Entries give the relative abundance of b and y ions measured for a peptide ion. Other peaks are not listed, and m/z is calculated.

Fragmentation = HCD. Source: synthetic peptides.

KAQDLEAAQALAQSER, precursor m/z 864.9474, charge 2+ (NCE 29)
> [175.119, 19.6] <y1>
> [200.139, 10.0] <b2>
> [304.162, 3.1] <y2>
> [328.198, 18.5] <b3>
> [391.194, 15.9] <y3>
> [443.225, 33.6] <b4>
> [513.764, 1.1] <b10^2>
> [519.252, 17.3] <y4>
> [556.309, 18.5] <b5>
> [590.289, 35.9] <y5>
> [685.352, 20.5] <b6>
> [703.373, 27.7] <y6>
> [756.389, 25.7] <b7>
> [765.381, 3.4] <y14^2>
> [774.410, 43.2] <y7>
> [827.426, 13.6] <b8>
> [902.469, 47.3] <y8>
> [955.484, 9.1] <b9>
> [973.506, 71.4] <y9>
> [1026.521, 9.1] <b10>
> [1044.543, 100.0] <y10>
> [1139.605, 7.2] <b11>
> [1173.586, 85.6] <y11>
> [1210.643, 4.0] <b12>
> [1286.670, 49.2] <y12>
> [1338.701, 3.3] <b13>
> [1401.697, 48.9] <y13>
> [1529.755, 15.7] <y14>
> [1554.776, 1.8] <b15>
> [1600.792, 26.3] <y15>

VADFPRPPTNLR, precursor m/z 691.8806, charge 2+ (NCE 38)
> [171.113, 12.8] <b2>
> [175.119, 30.3] <y1>
> [286.140, 38.5] <b3>
> [288.203, 3.6] <y2>
> [349.203, 11.8] <y6^2>
> [402.246, 1.4] <y3>
> [427.254, 1.9] <y7^2>
> [433.208, 2.1] <b4>
> [475.780, 11.7] <y8^2>
> [503.294, 1.0] <y4>
> [549.314, 100.0] <y9^2>
> [600.346, 5.4] <y5>
> [606.828, 3.8] <y10^2>
> [642.346, 2.7] <y11^2>
> [686.362, 9.2] <b6>
> [697.399, 55.1] <y6>
> [783.415, 1.0] <b7>
> [950.553, 1.1] <y8>
> [981.515, 1.4] <b9>
> [1095.558, 6.6] <b10>
> [1208.642, 2.7] <b11>

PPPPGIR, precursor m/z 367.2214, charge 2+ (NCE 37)
> [175.119, 36.5] <y1>
> [195.113, 11.3] <b2>
> [221.642, 18.0] <y4^2>
> [270.169, 54.0] <y5^2>
> [288.203, 1.8] <y2>
> [318.695, 8.4] <y6^2>
> [345.224, 9.2] <y3>
> [442.277, 97.9] <y4>
> [539.330, 100.0] <y5>
> [636.383, 41.4] <y6>

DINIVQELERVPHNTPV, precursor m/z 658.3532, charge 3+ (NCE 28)
> [118.086, 0.6] <y1>
> [215.139, 37.6] <y2>
> [229.118, 39.7] <b2>
> [316.187, 6.0] <y3>
> [343.161, 66.3] <b3>
> [430.230, 1.4] <y4>
> [456.245, 18.0] <b4>
> [460.259, 0.5] <y8^2>
> [524.780, 1.3] <y9^2>
> [555.314, 2.9] <b5>
> [567.289, 1.9] <y5>
> [581.322, 3.8] <y10^2>
> [605.825, 1.4] <b10^2>
> [645.844, 6.5] <y11^2>
> [664.341, 26.0] <y6>
> [709.873, 27.9] <y12^2>
> [759.407, 94.1] <y13^2>
> [763.410, 3.0] <y7>
> [772.415, 1.2] <b13^2>
> [812.415, 0.8] <b7>
> [815.949, 28.4] <y14^2>
> [829.436, 2.2] <b14^2>
> [872.971, 100.0] <y15^2>
> [879.960, 9.9] <b15^2>
> [919.511, 2.8] <y8>
> [1048.553, 1.8] <y9>
> [1161.637, 1.8] <y10>
> [1290.680, 1.3] <y11>
> [1309.711, 0.6] <b11>

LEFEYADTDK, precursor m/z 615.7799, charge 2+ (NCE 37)
> [147.113, 65.0] <y1>
> [243.134, 100.0] <b2>
> [262.140, 32.8] <y2>
> [363.187, 67.6] <y3>
> [478.214, 55.4] <y4>
> [549.251, 48.6] <y5>
> [712.315, 59.7] <y6>
> [841.357, 30.8] <y7>
> [988.426, 43.2] <y8>

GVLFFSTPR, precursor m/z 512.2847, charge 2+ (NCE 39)
> [157.097, 26.8] <b2>
> [175.119, 7.5] <y1>
> [270.181, 20.2] <b3>
> [272.172, 15.3] <y2>
> [304.164, 2.4] <y5^2>
> [373.219, 6.7] <y3>
> [460.251, 41.1] <y4>
> [607.320, 100.0] <y5>
> [754.388, 75.8] <y6>
> [849.451, 0.6] <b8>
> [867.472, 24.6] <y7>

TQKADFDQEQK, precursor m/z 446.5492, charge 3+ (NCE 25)
> [147.113, 50.2] <y1>
> [230.114, 40.5] <b2>
> [272.640, 19.8] <b5^2>
> [275.171, 19.6] <y2>
> [324.153, 11.2] <y5^2>
> [346.174, 6.1] <b6^2>
> [397.688, 10.1] <y6^2>
> [403.688, 43.2] <b7^2>
> [404.214, 27.7] <y3>
> [467.717, 16.7] <b8^2>
> [532.273, 49.3] <y4>
> [544.273, 31.9] <b5>
> [554.767, 100.0] <y9^2>
> [618.796, 29.5] <y10^2>
> [647.299, 48.9] <y5>
> [691.341, 6.9] <b6>
> [794.368, 10.1] <y6>
> [980.432, 10.9] <y8>

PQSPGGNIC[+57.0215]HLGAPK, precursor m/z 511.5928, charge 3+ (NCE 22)
> [147.113, 9.5] <y1>
> [226.119, 46.1] <b2>
> [244.166, 18.4] <y2>
> [313.151, 19.2] <b3>
> [391.703, 4.1] <y7^2>
> [448.245, 6.5] <y8^2>
> [485.308, 6.6] <y5>
> [562.287, 7.5] <y11^2>
> [610.814, 66.6] <y12^2>
> [622.367, 7.8] <y6>
> [638.289, 11.4] <b7>
> [645.306, 23.0] <b13^2>
> [654.330, 100.0] <y13^2>
> [718.359, 12.3] <y14^2>
> [751.373, 6.5] <b8>
> [782.398, 13.4] <y7>

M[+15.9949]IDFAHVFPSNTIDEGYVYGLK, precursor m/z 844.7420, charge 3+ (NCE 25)
> [147.113, 7.4] <y1>
> [260.197, 2.9] <y2>
> [261.127, 11.8] <b2>
> [317.218, 13.2] <y3>
> [366.163, 1.7] <b6^2>
> [376.154, 6.6] <b3>
> [415.697, 3.6] <b7^2>
> [480.282, 18.3] <y4>
> [489.231, 6.0] <b8^2>
> [537.758, 3.2] <b9^2>
> [578.798, 4.7] <y10^2>
> [579.350, 7.7] <y5>
> [581.273, 2.9] <b10^2>
> [594.259, 2.3] <b5>
> [638.295, 7.9] <b11^2>
> [686.343, 2.0] <y12^2>
> [688.819, 44.1] <b12^2>
> [731.318, 6.0] <b6>
> [742.413, 7.4] <y6>
> [745.361, 2.9] <b13^2>
> [778.386, 21.9] <y14^2>
> [799.435, 30.5] <y7>
> [802.874, 4.3] <b14^2>
> [830.387, 17.2] <b7>
> [851.920, 5.2] <y15^2>
> [867.396, 2.5] <b15^2>
> [928.477, 21.2] <y8>
> [977.438, 48.5] <b17^2>
> [977.455, 48.5] <b8>
> [1043.504, 100.0] <y9>
> [1136.550, 5.8] <y20^2>
> [1156.589, 24.0] <y10>
> [1161.540, 6.0] <b10>
> [1257.636, 7.4] <y11>
> [1275.583, 5.3] <b11>
> [1371.679, 2.6] <y12>
> [1376.630, 7.8] <b12>
> [1458.711, 1.8] <y13>
> [1555.764, 4.0] <y14>

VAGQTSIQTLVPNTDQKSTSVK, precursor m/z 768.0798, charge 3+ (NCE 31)
> [147.113, 6.4] <y1>
> [171.113, 22.3] <b2>
> [228.134, 4.4] <b3>
> [246.181, 1.0] <y2>
> [333.213, 1.8] <y3>
> [356.193, 6.7] <b4>
> [389.227, 1.1] <y7^2>
> [434.261, 1.5] <y4>
> [457.241, 3.6] <b5>
> [497.264, 1.4] <y9^2>
> [521.293, 5.4] <y5>
> [544.273, 1.2] <b6>
> [554.286, 3.2] <y10^2>
> [602.812, 79.7] <y11^2>
> [649.388, 3.1] <y6>
> [652.346, 13.9] <y12^2>
> [657.357, 2.7] <b7>
> [708.888, 4.5] <y13^2>
> [759.412, 10.0] <y14^2>
> [777.446, 7.4] <y7>
> [785.415, 3.1] <b8>
> [823.441, 8.0] <y15^2>
> [879.983, 7.0] <y16^2>
> [886.463, 6.2] <b9>
> [892.473, 4.7] <y8>
> [923.499, 9.1] <y17^2>
> [974.023, 10.2] <y18^2>
> [985.513, 2.0] <b19^2>
> [993.521, 5.2] <y9>
> [999.547, 3.3] <b10>
> [1066.563, 7.0] <y20^2>
> [1102.082, 4.4] <y21^2>
> [1107.564, 4.5] <y10>
> [1204.617, 100.0] <y11>
> [1303.685, 13.8] <y12>
> [1416.769, 3.9] <y13>